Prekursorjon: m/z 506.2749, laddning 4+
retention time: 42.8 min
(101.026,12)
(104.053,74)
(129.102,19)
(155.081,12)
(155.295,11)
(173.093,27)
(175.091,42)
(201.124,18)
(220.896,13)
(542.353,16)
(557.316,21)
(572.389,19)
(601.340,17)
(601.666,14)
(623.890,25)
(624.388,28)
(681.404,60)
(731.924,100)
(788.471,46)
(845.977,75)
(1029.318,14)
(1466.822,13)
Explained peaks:
572.389 → y5
542.353 → y9^2+
623.890 → y10^2+ +Y
681.404 → y11^2+ +D
731.924 → y12^2+ +T
788.471 → y13^2+ +L
845.977 → y14^2+ +D
175.091 → a2
104.053 → M immonium
624.388 → y10^2+ M+1
Putative peptide: MAEDLTDYLRELGIKVR 90%
PTMs: none
Calculated mass: 2021.0616 Da
Precursor mass error: +4.4 ppm
Share of listed intensity explained: 72%
Bond coverage: 7 of 16
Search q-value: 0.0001

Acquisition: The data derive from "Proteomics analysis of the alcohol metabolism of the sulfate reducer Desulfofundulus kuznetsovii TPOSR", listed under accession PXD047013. Source organism: Desulfofundulus sp. TPOSR. Conditions of this sample: strain: TPOSR (DSM 110707); genome: GCF_011393055.1; material: cells; treatment: lactate (20 mM) as electron donor; time: mid-exponential phase. The enzyme used for digestion was trypsin. Mass spectrometer: Orbitrap Exploris 480. Fragmentation method: HCD.